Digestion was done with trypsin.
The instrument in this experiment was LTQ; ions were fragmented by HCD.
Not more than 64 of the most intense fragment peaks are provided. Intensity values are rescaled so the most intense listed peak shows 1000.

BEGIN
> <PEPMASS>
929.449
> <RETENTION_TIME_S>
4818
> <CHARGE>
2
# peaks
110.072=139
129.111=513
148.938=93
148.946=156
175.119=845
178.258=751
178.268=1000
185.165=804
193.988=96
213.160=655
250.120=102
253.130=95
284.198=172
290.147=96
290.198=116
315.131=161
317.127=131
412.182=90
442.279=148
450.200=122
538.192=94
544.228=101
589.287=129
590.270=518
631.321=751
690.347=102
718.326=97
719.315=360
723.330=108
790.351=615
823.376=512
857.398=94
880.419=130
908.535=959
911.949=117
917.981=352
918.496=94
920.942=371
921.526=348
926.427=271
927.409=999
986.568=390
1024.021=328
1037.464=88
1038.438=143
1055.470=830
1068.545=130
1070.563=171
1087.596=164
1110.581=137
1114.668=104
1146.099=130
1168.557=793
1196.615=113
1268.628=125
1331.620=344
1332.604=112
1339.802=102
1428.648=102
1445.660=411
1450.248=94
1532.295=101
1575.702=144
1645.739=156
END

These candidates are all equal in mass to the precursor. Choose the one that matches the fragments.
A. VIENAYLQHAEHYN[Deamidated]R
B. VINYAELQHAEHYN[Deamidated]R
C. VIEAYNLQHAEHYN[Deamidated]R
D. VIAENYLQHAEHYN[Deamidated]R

VIAENYLQHAEHYN[Deamidated]R, listed as D.

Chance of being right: 0.99
Explained peaks:
H immonium: 110.072
y1: 175.119
a2: 185.165
b2: 213.160
b3: 284.198
y2: 290.147
int. AEN: 315.131
y4: 590.270
b6: 690.347
y5: 719.315
y11²⁺: 723.330
y6: 790.351
y13²⁺: 823.376
precursor-NH3²⁺: 920.942
y7: 927.409
y8-H2O: 1037.464
y8-NH3: 1038.438
y8: 1055.470
b9: 1068.545
y9: 1168.557
b11: 1268.628
y10: 1331.620
y11: 1445.660
y13: 1645.739